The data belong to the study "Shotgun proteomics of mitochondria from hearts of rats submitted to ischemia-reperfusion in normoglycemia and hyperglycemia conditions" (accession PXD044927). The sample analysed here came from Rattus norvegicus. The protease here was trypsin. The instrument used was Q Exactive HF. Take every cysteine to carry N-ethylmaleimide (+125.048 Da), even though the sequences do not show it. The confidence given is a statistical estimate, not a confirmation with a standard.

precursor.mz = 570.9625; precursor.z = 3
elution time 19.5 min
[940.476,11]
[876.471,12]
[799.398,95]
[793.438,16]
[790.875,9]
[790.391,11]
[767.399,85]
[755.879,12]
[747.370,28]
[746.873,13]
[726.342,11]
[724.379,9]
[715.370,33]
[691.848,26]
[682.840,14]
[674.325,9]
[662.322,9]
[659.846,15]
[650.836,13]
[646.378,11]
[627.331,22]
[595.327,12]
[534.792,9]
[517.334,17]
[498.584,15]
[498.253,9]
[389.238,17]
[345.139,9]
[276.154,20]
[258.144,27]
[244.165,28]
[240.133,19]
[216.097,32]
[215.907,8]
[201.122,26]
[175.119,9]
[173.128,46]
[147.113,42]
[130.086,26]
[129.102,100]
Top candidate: ISQEGQKM(ox)FEKLEK
Match probability: 0.99
PTMs: oxidation on M8
Elemental formula: C74H123N19O25S
Protein's organism: Rattus norvegicus
Precursor neutral mass: 1709.866 Da
Order taken from the database: G5-Q6
Peak labels: 129.102 = y1-H2O, 799.398 = y13^2, 767.399 = y13-CH4SO^2, 173.128 = a2, 147.113 = y1, 216.097 = internal-SQ, 747.370 = y12-NH3^2, 258.144 = y2-H2O, 201.122 = b2, 130.086 = y1-NH3, 691.848 = y11^2, 627.331 = y10^2, 276.154 = y2, 389.238 = y3, 517.334 = y4, 793.438 = y6, 682.840 = y11-H2O^2, 746.873 = y12-H2O^2, 755.879 = y12^2, 595.327 = y10-CH4SO^2, 646.378 = y5, 940.476 = y7, 790.391 = y13-H2O^2, 790.875 = y13-NH3^2, 345.139 = internal-SQE, 534.792 = y8^2